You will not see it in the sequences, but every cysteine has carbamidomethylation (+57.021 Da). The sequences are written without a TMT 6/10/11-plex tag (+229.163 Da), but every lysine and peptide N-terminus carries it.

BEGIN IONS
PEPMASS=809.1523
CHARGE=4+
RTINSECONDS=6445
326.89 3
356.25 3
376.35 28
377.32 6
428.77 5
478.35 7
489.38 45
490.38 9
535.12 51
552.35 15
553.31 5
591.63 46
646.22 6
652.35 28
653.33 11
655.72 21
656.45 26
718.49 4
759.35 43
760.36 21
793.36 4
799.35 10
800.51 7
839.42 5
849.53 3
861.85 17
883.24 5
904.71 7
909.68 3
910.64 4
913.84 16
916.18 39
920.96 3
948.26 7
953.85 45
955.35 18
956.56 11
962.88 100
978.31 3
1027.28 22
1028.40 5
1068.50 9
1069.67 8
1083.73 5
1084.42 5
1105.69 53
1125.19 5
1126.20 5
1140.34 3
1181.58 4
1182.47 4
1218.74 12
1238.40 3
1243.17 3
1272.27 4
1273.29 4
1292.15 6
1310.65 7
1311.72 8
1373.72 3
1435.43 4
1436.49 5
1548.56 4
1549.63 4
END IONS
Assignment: NTSNIPVILEPETEES[Phospho]ENEFYIK
Probability correct: 80%
Could also be: NTSNIPVILEPET[Phospho]EESENEFYIK (15%)
Protein's organism: Homo sapiens
Interpreted peaks, taking the likeliest candidate: y13++ 962.88, b9++ 591.63, y2 489.38, b5 759.35, y3 652.35, y1 376.35, y14++ 1027.28, b10++ or b16-H3PO4+++ 655.72, b5 isotope 760.36, b7 955.35, y12++ 913.84, y3 isotope 653.33, y4 799.35, b8 1068.50, y2 isotope 490.38, b10 1310.65, b4 646.22, y1 isotope 377.32, b6-NH3 839.42, y15++ 1083.73, b9 1181.58, y11++ 849.53, y3++ 326.89

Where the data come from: The sample was taken from Homo sapiens. The proteins underwent trypsin digestion. Data were collected with CID fragmentation on Orbitrap Fusion Lumos. Fragments were measured at unit resolution, so match them within 0.5 m/z.